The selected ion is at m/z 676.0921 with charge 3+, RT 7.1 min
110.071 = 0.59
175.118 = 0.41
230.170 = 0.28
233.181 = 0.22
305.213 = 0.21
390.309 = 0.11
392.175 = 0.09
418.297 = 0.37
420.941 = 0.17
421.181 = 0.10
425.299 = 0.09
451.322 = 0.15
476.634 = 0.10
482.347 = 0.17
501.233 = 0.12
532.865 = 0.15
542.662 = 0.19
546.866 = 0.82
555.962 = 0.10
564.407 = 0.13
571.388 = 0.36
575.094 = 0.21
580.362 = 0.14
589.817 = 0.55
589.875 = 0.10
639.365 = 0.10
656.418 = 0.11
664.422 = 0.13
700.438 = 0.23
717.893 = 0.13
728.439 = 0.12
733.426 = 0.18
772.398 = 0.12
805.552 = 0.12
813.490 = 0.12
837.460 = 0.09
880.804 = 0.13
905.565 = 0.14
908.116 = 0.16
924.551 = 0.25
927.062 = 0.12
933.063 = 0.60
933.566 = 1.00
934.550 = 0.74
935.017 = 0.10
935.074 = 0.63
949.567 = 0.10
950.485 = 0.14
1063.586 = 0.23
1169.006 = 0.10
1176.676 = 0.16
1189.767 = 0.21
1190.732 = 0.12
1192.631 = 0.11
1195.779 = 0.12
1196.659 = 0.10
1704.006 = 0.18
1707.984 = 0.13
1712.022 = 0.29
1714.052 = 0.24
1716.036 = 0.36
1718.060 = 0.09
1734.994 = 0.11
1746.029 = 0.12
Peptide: (tmtpro)-LK(tmtpro)LEPHEGLLLR, probability 99%
Formula: C81[13C]14H162N20[15N]4O23
Calculated monoisotopic mass: 2025.2596 Da
Precursor mass error: -2.5 ppm
Share of listed intensity explained: 35%
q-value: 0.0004
Protein: Amino acid transporter heavy chain SLC3A2 (SLC3A2, P08195)
Observed mass: 2025.254 Da
What each peak is: 175.118 = y(1); 571.388 = y(5); 700.438 = y(6); 934.550 = y(8); 1063.586 = y(9); 1176.676 = y(10); 418.297 = b(1); 482.347 = b(3)^2; 546.866 = b(4)^2; 1189.767 = b(5); 728.439 = b(7)^2; 813.490 = b(9)^2; 390.309 = a(1); 421.181 = int PHEG; 110.071 = immonium H; 305.213 = tag ion

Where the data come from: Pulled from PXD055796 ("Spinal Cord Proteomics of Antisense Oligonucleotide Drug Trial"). The sample was taken from Homo sapiens. Sample conditions: run type: fraction series; material: spinal cord tissue; extract: high-pH reversed-phase peptide fraction; fraction: 23. Digested with trypsin. For these measurements the instrument was Orbitrap Astral and fragmentation was done by HCD.